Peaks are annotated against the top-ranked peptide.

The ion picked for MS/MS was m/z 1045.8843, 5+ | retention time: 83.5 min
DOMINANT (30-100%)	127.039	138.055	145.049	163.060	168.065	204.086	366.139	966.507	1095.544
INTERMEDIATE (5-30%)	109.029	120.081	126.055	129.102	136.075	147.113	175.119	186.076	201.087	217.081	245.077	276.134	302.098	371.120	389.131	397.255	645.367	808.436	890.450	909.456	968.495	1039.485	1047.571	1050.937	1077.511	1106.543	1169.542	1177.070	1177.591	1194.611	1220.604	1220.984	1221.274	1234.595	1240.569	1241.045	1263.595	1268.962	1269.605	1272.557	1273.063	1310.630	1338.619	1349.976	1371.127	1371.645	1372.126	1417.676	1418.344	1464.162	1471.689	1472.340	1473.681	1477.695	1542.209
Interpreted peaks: 147.113 [y1], 397.255 [y3], 645.367 [y5], 808.436 [y6], 966.507 [y8], 1095.544 [y9], 1194.611 [y10], 245.077 [b2], 302.098 [b3], 389.131 [b4], 1269.605 [b24++], 129.102 [y1-H2O], 1177.591 [y10-NH3], 371.120 [b4-H2O], 217.081 [a2], 138.055 [ox HexNAc fragment], 168.065 [ox HexNAc-2H2O], 186.076 [ox HexNAc-H2O], 204.086 [ox HexNAc], 366.139 [ox HexHexNAc], 1349.976 [Y1+++], 1417.676 [Y2+++], 1471.689 [Y3+++], 120.081 [Imm-F], 136.075 [Imm-Y]
Proposed peptide: DEGSPAAGEVLN[Glycan:HexNAc2Hex6]HSDHHPILFLSNLVEGTYTFHLK selected as M+2, probability 0.90
Modified residues: an N-glycan of composition HexNAc2Hex6 on N12
Chemical formula: C225H344N48O94
Monoisotopic mass: 5222.3613 Da
Protein: Dyslexia-associated protein KIAA0319-like protein (KIAA0319L, Q8IZA0)
Protein's organism: Homo sapiens
Neutral mass: 5224.385 Da (M+2 peak)
Order not fixed by the main ion series: D1-E2, P5-N24, G28-T29, T31-F32, H33-L34

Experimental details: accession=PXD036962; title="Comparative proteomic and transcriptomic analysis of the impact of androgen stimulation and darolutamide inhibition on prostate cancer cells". Biological source: Homo sapiens. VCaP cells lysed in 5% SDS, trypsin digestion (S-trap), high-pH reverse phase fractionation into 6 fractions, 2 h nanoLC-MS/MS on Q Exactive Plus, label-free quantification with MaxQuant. The digest was prepared with trypsin. The fragmentation method was HCD, and the measurements were made on Q Exactive Plus.